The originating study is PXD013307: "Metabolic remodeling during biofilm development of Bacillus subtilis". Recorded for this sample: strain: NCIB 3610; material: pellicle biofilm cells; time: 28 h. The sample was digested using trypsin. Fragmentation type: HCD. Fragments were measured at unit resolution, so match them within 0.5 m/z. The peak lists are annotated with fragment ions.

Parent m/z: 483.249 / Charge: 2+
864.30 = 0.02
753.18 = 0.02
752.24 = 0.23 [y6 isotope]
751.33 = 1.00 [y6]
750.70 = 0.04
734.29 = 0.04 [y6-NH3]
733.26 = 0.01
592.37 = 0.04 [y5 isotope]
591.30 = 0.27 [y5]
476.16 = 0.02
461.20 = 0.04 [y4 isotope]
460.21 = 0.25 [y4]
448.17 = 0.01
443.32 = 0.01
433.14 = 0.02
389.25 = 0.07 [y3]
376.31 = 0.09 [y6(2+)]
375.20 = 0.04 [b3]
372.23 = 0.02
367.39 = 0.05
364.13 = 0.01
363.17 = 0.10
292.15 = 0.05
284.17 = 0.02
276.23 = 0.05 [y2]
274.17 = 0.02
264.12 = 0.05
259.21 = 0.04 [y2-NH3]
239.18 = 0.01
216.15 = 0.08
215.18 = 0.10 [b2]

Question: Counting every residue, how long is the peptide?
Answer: 8 residues in total.

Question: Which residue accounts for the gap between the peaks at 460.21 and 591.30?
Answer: The gap comes to 131.09. The residue that fits is methionine (M), residue mass 131.04.

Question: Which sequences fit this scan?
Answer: TIC[+57.0215]MAITR
Probability: 0.99

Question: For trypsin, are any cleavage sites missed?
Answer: Count: 0.

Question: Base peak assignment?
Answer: It is y6 at m/z 751.33: the last 6 residues (CMAITR), charge 1+.